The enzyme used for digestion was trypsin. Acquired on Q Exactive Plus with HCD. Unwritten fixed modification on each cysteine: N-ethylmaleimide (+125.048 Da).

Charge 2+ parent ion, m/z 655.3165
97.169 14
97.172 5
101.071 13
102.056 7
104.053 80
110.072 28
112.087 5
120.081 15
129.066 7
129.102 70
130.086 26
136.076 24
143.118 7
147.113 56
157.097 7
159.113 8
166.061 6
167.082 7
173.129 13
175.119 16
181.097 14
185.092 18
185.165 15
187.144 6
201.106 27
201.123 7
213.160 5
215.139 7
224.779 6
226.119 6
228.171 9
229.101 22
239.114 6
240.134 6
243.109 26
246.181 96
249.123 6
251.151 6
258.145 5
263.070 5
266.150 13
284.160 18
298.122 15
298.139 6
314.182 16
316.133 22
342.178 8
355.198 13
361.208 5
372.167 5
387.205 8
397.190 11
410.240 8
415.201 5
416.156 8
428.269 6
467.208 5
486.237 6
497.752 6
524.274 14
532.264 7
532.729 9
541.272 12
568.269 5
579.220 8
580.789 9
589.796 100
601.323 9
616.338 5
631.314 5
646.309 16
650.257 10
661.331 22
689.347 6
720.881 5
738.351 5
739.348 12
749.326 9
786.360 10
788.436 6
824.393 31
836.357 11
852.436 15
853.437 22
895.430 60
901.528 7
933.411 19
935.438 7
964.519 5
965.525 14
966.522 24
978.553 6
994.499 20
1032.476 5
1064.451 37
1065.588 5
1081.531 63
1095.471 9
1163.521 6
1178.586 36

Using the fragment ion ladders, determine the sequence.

With a charge of 2+, the precursor at m/z 655.3165 amounts to 1308.618 Da as a neutral molecule.

Reading the y ions from the C-terminus, with water plus a proton (19.018) as the start:
y1 147.113: +128.095 = K
y2 246.181: +99.068 = V
y3 361.208: +115.027 = D
y4 524.274: +163.066 = Y
y5 661.331: +137.057 = H
y6 824.393: +163.062 = Y
y7 895.430: +71.037 = A
y8 994.499: +99.069 = V
y9 1081.531: +87.032 = S
y10 1178.586: +97.055 = P
Delta mass, final y ion to intact peptide (MH+): 131.04 = M

b ions, from the N-terminus, starting at a proton (1.007):
b2 229.101: +228.094 = a gap that may be D + L/I, or E + V, or M + P, or N + N (this step gives no order)
b3 316.133: +87.032 = S
b4 415.201: +99.068 = V
b5 486.237: +71.036 = A
b7 786.360: +300.123 = a gap that may be H + Y, or N + W (this step gives no order)
b9 1064.451: +278.091 = a gap that may be D + Y, or F + M, or M + M(+15.99) (this step gives no order)
b10 1163.521: +99.070 = V
Remaining mass between the last b ion and MH+ - H2O: 128.09 = K

It matches MPSVAYHYDVK, which is 1308.617 Da by calculation.

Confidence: very high, 99%
What each peak is: 104.053 Imm-M | 110.072 Imm-H | 129.102 y1-H2O | 130.086 y1-NH3 | 136.076 Imm-Y | 147.113 y1 | 157.097 int(PS-CO) | 167.082 int(PS-H2O) | 185.092 int(PS) | 201.106 a2 | 228.171 y2-H2O | 229.101 b2 | 240.134 int(SVA-H2O) | 246.181 y2 | 258.145 int(SVA) | 266.150 int(PSV-H2O) | 284.160 int(PSV) | 298.122 b3-H2O | 316.133 b3 | 355.198 int(PSVA) | 361.208 y3 | 372.167 int(AYH) | 387.205 a4 | 397.190 b4-H2O | 415.201 b4 | 416.156 int(HYD) | 486.237 b5 | 497.752 y8(2+) | 524.274 y4 | 532.264 y9-H2O(2+) | 532.729 b9(2+) | 541.272 y9(2+) | 579.220 int(YHYD) | 580.789 y10-H2O(2+) | 589.796 y10(2+) | 646.309 precursor-H2O(2+) | 661.331 y5 | 786.360 b7 | 824.393 y6 | 895.430 y7 | 994.499 y8 | 1064.451 b9 | 1081.531 y9 | 1163.521 b10 | 1178.586 y10